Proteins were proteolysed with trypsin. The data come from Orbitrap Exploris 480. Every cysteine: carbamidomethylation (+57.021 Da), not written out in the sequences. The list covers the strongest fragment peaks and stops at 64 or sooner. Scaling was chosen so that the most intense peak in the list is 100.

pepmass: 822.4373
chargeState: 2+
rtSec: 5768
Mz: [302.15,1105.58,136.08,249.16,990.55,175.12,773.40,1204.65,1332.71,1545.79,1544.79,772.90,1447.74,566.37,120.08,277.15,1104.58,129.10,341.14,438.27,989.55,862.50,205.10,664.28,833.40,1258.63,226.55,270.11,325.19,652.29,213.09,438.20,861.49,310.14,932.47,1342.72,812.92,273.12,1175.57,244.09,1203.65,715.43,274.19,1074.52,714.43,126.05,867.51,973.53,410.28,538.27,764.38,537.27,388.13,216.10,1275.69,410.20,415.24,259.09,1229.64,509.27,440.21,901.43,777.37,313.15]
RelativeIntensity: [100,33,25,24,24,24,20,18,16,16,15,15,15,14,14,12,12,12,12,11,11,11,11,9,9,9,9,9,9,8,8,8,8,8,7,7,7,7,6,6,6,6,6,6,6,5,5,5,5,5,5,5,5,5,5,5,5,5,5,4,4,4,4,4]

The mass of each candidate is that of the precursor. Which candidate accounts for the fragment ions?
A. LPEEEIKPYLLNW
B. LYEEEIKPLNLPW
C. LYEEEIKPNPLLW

Answer: B
The matched b and y ions number 1 for A, 9 for B and 5 for C.

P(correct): 0.99
What each peak is:
136.08 imm. Y
205.10 y1
249.16 a2
277.15 b2
302.15 y2
325.19 int(PLN)
388.13 int(EEE)
415.24 y3
438.27 int(PLNL)
664.28 b5
777.37 b6
867.51 y7
1229.64 b10
1342.72 b11